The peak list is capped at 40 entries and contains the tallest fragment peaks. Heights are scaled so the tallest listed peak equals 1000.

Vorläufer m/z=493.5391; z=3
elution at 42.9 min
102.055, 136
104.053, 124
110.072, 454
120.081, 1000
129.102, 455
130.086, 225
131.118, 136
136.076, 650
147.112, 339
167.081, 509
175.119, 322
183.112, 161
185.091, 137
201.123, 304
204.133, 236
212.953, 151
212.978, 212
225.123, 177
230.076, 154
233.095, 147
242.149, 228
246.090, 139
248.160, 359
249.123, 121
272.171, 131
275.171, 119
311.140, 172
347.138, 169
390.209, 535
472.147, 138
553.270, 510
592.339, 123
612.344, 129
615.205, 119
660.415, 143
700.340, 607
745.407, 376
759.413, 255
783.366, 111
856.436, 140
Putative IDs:
#1 EMNDAAM[+15.9949]FYTNR | 90%
Mods: oxidation on M7; Chemical formula: C61H91N17O22S2; Calculated mass: 1477.5966 Da; Precursor error: -0.8 ppm; Bond coverage: 4 of 11; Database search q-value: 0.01; Protein match: Adenylyl cyclase-associated protein 1 (CAP1, Q3SYV4); Observed mass: 1477.595 Da; Order not shown by the fragments: E1-M7, T10-N11
Assigned peaks: 102.055 [a1], 104.053 [M immonium], 120.081 [F immonium], 136.076 [Y immonium], 175.119 [y1], 230.076 [internal ND], 233.095 [a2], 246.090 [internal MN], 311.140 [internal FY], 347.138 [a3], 390.209 [y3], 472.147 [b4-18], 553.270 [y4], 615.205 [b6-17], 700.340 [y5]

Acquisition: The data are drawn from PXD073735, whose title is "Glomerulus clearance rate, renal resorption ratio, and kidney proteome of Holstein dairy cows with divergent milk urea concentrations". Sample origin: Bos taurus. Peptides were produced with trypsin as the protease. Data acquired on Q Exactive HF.